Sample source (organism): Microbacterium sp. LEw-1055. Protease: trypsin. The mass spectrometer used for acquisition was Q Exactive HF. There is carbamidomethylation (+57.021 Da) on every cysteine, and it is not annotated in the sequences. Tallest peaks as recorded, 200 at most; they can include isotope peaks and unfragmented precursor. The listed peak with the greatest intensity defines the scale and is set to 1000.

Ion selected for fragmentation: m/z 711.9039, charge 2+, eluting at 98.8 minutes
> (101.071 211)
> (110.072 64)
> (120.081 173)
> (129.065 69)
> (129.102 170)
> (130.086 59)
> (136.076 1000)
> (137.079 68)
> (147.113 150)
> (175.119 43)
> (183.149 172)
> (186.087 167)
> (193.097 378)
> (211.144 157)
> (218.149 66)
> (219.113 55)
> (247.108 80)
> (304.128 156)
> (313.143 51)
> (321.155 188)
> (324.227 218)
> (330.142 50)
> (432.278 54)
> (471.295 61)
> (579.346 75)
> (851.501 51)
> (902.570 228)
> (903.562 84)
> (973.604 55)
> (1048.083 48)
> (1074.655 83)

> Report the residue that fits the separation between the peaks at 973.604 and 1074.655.
Difference 101.051, in line with threonine (T) (residue mass 101.048).

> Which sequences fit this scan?
#1 GAGYTAPILFLTAK | firm

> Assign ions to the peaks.
147.113 -> y1, 218.149 -> y2, 432.278 -> y4, 579.346 -> y5, 902.570 -> y8, 973.604 -> y9, 1074.655 -> y10, 129.065 -> b2, 186.087 -> b3, 129.102 -> y1-H2O, 130.086 -> y1-NH3, 101.071 -> a2, 183.149 -> PI-CO internal, 211.144 -> PI internal, 324.227 -> PIL internal, 471.295 -> PILF internal, 120.081 -> immonium F, 136.076 -> immonium Y, 137.079 -> immonium Y M+1

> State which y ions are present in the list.
y1, y2, y4, y5, y8, y9 and y10.

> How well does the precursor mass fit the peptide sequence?
The deviation from the calculated m/z of 711.9032 is +1.0 ppm.